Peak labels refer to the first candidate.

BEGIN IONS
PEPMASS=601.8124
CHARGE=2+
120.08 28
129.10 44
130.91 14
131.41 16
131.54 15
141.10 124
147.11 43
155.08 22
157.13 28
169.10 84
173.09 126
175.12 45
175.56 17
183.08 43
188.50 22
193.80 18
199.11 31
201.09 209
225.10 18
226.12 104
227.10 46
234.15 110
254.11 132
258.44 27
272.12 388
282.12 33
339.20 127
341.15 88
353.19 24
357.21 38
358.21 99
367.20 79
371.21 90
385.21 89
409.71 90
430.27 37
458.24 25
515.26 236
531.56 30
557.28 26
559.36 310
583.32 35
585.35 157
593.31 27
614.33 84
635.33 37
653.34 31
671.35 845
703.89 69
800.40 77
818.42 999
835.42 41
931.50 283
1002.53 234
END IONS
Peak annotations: 147.11 y1; 234.15 y2; 371.21 y3; 458.24 y4; 515.26 y5; 614.33 y6; 671.35 y7; 818.42 y8; 409.71 y8++; 931.50 y9; 1002.53 y10; 201.09 b2; 272.12 b3; 385.21 b4; 129.10 y1-H2O; 653.34 y7-H2O; 800.40 y8-H2O; 183.08 b2-H2O; 254.11 b3-H2O; 367.20 b4-H2O; 173.09 a2; 357.21 a4; 225.10 internal SH; 282.12 internal GSH; 120.08 F immonium
Match: EAALFGVGSHSK
Confidence: high, 99%
Alternative assignments: nothing close
Modifications: none | Chemical formula: C53H83N15O17 | Monoisotopic mass: 1201.6091 Da | Error: +0.9 ppm | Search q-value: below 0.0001 | Neutral mass: 1201.610 Da | Residues the ladder does not order: E1-A2

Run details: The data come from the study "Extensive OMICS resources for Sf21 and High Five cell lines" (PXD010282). Species in the dataset: Spodoptera frugiperda and Trichoplusia ni. Conditions of this sample: strain: High Five; material: cells; extract: tryptic peptides, high pH reversed-phase prefractionated; method: MaxQuant Andromeda peak list, HCD FTMS. enzyme=trypsin. Fragments with a clear isotope pattern were recalculated as singly charged ions.